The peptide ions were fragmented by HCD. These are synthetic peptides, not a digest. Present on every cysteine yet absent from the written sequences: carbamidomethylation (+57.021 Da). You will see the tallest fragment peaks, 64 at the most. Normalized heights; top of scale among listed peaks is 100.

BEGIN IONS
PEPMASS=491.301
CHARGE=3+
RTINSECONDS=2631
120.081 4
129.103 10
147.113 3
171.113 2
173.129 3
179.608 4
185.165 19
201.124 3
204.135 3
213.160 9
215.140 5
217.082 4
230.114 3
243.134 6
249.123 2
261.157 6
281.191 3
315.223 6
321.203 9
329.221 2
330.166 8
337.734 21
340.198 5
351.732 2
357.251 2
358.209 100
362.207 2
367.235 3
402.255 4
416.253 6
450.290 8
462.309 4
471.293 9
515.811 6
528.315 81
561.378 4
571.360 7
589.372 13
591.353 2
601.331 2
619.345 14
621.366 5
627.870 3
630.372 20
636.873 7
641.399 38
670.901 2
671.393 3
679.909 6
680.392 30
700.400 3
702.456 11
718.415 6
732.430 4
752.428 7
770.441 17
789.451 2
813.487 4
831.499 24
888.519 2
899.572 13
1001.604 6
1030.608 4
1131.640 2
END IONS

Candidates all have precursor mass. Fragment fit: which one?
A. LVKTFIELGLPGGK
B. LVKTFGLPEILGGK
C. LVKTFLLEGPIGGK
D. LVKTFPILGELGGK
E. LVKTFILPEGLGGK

Answer: A

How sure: 0.99
Annotation: 120.081 Imm-F, 129.103 y1-H2O, 147.113 y1, 171.113 internal LG, 179.608 y4++, 185.165 a2, 204.135 y2, 213.160 b2, 215.140 internal IE-CO, 243.134 internal IE, 249.123 internal TF, 261.157 y3, 321.203 y7++, 329.221 internal VKT, 340.198 y4-H2O, 351.732 b6++, 358.209 y4, 362.207 internal TFI, 416.253 b7++, 471.293 y5, 528.315 y6, 561.378 a5, 571.360 b5-H2O, 589.372 b5, 621.366 y12-H2O++, 630.372 y12++, 641.399 y7, 670.901 y13-H2O++, 671.393 y13-NH3++, 679.909 y13++, 702.456 b6, 752.428 y8-H2O, 770.441 y8, 813.487 b7-H2O, 831.499 b7, 1001.604 b9, 1131.640 y11